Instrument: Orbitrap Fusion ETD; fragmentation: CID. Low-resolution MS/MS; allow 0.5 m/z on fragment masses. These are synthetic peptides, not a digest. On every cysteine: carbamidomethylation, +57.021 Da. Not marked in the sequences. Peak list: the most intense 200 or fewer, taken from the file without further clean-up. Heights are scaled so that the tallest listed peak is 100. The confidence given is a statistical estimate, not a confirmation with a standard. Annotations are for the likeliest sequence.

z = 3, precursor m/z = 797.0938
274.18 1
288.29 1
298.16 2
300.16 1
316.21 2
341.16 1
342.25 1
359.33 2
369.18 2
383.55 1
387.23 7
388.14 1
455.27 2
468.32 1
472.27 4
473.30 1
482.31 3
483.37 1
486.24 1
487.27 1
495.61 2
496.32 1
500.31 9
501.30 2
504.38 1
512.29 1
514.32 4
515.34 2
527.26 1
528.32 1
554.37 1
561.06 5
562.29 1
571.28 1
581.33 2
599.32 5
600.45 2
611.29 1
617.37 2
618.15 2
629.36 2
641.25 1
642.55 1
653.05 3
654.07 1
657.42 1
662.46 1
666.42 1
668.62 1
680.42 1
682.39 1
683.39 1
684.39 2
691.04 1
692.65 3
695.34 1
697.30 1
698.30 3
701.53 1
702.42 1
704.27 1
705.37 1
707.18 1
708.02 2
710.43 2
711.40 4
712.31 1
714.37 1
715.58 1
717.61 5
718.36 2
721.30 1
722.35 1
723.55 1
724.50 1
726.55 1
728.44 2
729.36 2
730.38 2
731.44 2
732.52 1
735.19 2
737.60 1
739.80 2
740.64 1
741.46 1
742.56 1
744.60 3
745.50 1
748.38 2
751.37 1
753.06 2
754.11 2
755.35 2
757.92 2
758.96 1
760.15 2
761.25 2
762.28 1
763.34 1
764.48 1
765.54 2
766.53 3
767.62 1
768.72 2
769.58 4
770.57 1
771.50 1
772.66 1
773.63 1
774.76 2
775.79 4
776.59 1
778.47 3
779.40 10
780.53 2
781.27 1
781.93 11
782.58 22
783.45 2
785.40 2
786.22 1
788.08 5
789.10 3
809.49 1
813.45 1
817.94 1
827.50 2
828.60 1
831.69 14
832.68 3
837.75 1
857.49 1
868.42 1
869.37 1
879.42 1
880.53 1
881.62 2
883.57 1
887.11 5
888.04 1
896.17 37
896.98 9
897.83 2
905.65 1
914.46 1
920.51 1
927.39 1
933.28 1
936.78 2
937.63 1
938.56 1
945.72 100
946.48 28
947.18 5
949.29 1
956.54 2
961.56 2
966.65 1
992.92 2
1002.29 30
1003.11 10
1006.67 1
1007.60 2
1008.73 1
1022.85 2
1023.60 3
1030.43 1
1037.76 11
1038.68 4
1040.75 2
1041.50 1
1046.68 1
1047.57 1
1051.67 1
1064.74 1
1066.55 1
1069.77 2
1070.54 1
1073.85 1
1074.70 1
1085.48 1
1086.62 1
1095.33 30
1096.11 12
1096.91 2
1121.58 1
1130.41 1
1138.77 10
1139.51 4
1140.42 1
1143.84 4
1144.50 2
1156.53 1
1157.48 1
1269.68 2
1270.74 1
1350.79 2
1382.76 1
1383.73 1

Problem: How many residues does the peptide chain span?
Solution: 21 residues in total.

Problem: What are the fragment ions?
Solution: y4 = 514.32 | y5 +D = 629.36 | y6 +H = 766.53 | y10++ = 617.37 | y11++ +A = 653.05 | y12++ +E = 717.61 | y13++ +E = 781.93 | y14++ +V = 831.69 | y15++ +E = 896.17 | y16++ +V = 945.72 | y17++ +I = 1002.29 | y18++ +A = 1037.76 | y19++ +D = 1095.33 | y20++ +S = 1138.77 | b3 +LSD = 316.21 | b4 +A = 387.23 | b5 +I = 500.31 | b6 +V = 599.32 | b7 +E = 728.44 | b8 +V = 827.50 | b3-H2O = 298.16 | b5-H2O = 482.31 | b6-H2O = 581.33 | b7-H2O = 710.43 | b4 13C = 388.14 | b5-H2O 13C = 483.37 | b5 13C = 501.30 | y4 13C = 515.34 | b6 13C = 600.45 | y6 13C = 767.62 | b8 13C = 828.60

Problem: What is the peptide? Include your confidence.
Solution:
- LSDAIVEVEEALIQIHDPELR (99%)

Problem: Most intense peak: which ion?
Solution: The m/z 945.72 peak is y16++, meaning the last 16 residues (VEVEEALIQIHDPELR), charge 2+.

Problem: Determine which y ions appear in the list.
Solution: y4, y5, y6, y10, y11, y12, y13, y14, y15, y16, y17, y18, y19 and y20.

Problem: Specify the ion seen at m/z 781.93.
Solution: m/z 781.93 = y13++; the last 13 residues (EEALIQIHDPELR), charge 2+.